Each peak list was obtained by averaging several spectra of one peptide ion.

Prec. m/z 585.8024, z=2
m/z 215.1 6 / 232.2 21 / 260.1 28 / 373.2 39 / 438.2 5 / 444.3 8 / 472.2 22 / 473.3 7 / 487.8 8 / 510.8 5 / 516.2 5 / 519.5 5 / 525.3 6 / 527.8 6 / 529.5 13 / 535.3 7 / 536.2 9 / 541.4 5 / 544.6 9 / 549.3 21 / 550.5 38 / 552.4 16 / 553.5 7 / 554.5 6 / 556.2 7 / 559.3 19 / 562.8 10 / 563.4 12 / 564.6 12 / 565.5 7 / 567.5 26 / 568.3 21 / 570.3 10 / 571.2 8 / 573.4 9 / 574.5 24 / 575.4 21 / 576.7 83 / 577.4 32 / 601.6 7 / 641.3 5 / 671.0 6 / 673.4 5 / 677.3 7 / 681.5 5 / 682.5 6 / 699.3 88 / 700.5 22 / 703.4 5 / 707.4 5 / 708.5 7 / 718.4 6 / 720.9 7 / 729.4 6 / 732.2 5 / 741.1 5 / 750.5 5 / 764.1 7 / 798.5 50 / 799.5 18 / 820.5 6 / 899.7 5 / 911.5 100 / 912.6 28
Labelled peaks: [(232.2, "a2"), (260.1, "b2"), (373.2, "b3"), (438.2, "y4"), (444.3, "a4"), (472.2, "b4"), (473.3, "b4 13C"), (535.3, "y5-17"), (552.4, "y5"), (553.5, "y5 13C"), (576.7, "precursor-18(2+)"), (699.3, "y6"), (798.5, "y7"), (799.5, "y7 13C"), (820.5, "b7"), (911.5, "y8"), (912.6, "y8 13C")]
Sequences that fit:
1) C[Carbamidomethyl]VLVFNSFGK, 99%
Formula: C54H83N13O14S; Protein: E3 ubiquitin-protein ligase listerin (rkr1, O74349); Location: 807-816; Taxon: Schizosaccharomyces pombe; Residues whose order the peaks leave open: C1-V2, F8-K10

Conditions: Sample organism: Schizosaccharomyces pombe. These are CID spectra. Fragments were measured at unit resolution, so match them within 0.5 m/z.